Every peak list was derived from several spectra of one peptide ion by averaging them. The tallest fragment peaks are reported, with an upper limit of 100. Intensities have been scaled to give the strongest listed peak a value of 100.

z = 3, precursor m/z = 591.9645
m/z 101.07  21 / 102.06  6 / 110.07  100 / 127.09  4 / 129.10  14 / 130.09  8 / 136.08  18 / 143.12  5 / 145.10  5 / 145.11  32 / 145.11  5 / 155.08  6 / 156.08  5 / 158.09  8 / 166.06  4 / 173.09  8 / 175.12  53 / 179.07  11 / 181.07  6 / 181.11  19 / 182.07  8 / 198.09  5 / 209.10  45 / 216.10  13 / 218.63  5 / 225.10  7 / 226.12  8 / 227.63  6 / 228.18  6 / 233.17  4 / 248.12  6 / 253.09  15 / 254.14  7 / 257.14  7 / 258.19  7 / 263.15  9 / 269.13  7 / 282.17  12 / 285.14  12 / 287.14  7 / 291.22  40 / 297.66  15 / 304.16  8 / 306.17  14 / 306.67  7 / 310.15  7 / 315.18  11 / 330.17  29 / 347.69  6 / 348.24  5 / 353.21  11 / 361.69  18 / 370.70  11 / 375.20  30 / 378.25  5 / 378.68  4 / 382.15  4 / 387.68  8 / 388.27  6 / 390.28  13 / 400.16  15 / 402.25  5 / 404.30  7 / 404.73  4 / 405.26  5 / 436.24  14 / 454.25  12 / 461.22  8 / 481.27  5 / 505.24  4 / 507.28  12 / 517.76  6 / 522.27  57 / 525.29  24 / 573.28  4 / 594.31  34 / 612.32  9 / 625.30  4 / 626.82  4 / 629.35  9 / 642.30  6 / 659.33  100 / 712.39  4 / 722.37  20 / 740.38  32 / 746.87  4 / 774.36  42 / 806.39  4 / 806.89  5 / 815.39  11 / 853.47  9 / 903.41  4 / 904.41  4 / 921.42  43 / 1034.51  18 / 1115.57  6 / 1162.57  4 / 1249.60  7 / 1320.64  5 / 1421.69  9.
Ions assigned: y1 +R at 175.12, y2 +E at 304.16, y3 +A at 375.20, y4 +F at 522.27, y5 +H at 659.33, y5²⁺ at 330.17, y6 +D at 774.36, y6²⁺ at 387.68, y7 +F at 921.42, y7²⁺ at 461.22, y8 +L at 1034.51, y8²⁺ at 517.76, y9 +Q at 1162.57, y10 +S at 1249.60, y10²⁺ at 625.30, y11 +A at 1320.64, y12 +T at 1421.69, y13²⁺ +A at 746.87, b1 +(itraq4)-H at 282.17, b2 +A at 353.21, b3 +T at 454.25, b3²⁺ at 227.63, b4 +A at 525.29, b4²⁺ at 263.15, b5 +S at 612.32, b5²⁺ at 306.67, b6 +Q at 740.38, b6²⁺ at 370.70, b7 +L at 853.47, b9 +FD at 1115.57, b10²⁺ +H at 626.82, y1-NH3 at 158.09, y2-NH3 at 287.14, y4-NH3 at 505.24, y5-NH3 at 642.30, y6-H2O²⁺ at 378.68, y7-H2O at 903.41, y9-NH3²⁺ at 573.28, b3-H2O at 436.24, b3-H2O²⁺ at 218.63, b4-H2O at 507.28, b4-H2O²⁺ at 254.14, b5-H2O at 594.31, b5-H2O²⁺ at 297.66, b6-H2O at 722.37, b6-H2O²⁺ at 361.69, a6 at 712.39, int. AT-CO at 145.10, int. AT-H2O at 155.08, int. AT at 173.09, int. SQ-H2O at 198.09, int. SQ at 216.10, int. DH-CO at 225.10, int. DH at 253.09, int. HF-CO at 257.14, int. HF at 285.14, int. FDH at 400.16, imm. Q at 101.07, imm. E at 102.06, imm. H at 110.07, intact tag at 145.11, y7-H2O+i at 904.41
Top hit: (itraq4)-HATASQLFDHFAER, probability 99%
Chemical formula: C76[13C]3H116N23[15N]O23
Matched intensity: 74%
Cleavages seen: 13 of 13

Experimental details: The origin of the sample is Plasmodium falciparum. Fragmentation was done with HCD.